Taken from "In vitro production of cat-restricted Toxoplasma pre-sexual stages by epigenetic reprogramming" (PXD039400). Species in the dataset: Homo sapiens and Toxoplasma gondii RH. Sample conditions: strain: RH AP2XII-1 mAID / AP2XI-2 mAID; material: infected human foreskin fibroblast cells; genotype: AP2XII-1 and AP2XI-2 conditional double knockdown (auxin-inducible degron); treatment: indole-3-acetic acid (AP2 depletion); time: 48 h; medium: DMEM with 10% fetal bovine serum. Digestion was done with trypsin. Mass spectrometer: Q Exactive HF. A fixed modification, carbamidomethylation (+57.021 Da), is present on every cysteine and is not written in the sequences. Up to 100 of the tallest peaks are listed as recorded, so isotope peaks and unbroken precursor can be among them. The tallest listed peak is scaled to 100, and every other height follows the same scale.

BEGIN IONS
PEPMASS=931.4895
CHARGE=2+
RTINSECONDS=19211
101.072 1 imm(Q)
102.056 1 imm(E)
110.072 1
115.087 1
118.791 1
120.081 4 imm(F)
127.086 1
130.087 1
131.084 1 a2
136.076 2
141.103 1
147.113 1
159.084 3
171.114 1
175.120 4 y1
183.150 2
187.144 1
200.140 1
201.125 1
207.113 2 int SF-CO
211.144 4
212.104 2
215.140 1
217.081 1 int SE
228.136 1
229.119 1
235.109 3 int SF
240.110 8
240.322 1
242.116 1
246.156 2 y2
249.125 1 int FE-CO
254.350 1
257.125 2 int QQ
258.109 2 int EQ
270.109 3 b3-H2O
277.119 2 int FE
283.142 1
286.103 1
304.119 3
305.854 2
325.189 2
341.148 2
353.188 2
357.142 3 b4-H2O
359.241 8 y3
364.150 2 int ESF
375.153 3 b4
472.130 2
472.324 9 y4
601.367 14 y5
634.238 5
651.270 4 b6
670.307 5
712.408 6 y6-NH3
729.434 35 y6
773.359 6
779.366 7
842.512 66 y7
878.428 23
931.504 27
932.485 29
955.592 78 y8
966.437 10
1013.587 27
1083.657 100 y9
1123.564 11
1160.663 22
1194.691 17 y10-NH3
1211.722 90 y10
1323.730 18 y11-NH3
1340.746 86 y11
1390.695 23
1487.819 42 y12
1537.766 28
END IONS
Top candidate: ASESFEQQLLQEILAR, 99%
PTMs: none | Elemental formula: C81H132N22O28 | Theoretical neutral mass: 1860.9581 Da | Precursor mass error: +3.4 ppm | Matched intensity: 69% | Residues the ladder does not order: A1-S4